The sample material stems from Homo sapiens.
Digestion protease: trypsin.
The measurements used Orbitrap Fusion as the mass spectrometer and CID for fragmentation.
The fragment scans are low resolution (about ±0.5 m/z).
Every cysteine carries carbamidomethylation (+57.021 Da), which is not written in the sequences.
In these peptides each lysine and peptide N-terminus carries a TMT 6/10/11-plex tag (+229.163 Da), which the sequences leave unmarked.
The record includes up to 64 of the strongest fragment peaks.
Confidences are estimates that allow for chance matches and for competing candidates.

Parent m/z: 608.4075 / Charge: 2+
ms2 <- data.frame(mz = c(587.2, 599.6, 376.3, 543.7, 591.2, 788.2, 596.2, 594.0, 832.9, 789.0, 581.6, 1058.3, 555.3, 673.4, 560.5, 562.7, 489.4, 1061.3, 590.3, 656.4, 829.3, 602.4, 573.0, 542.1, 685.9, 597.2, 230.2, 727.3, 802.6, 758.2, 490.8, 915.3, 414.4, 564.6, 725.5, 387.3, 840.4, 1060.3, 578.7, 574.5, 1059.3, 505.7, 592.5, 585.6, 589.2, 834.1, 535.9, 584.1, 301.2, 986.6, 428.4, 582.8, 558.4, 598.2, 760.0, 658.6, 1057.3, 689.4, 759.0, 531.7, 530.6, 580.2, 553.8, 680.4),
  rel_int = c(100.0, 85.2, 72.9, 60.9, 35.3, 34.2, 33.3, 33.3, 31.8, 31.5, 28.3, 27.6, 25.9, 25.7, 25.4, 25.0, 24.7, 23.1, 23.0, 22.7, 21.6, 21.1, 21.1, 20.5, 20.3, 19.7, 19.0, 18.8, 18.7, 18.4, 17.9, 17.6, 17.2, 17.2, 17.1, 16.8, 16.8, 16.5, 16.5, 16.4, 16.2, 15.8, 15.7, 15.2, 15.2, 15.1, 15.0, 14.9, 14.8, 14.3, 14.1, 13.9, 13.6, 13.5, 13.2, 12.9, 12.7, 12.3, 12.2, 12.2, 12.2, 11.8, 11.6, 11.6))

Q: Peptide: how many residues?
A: The peptide has 7 residues.

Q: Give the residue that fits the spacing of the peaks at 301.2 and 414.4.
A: Difference 113.2, in line with leucine or isoleucine (L/I) (residue mass 113.1).

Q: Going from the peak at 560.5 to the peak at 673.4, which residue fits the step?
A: The two peaks differ by 112.9; this matches leucine or isoleucine (L/I), residue mass 113.1.

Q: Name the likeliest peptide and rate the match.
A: ALELALK 0.99

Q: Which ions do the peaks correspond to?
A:
376.3 → y1
489.4 → y2
560.5 → y3
673.4 → y4
802.6 → y5
301.2 → b1
414.4 → b2
656.4 → b4
599.6 → precursor-H2O++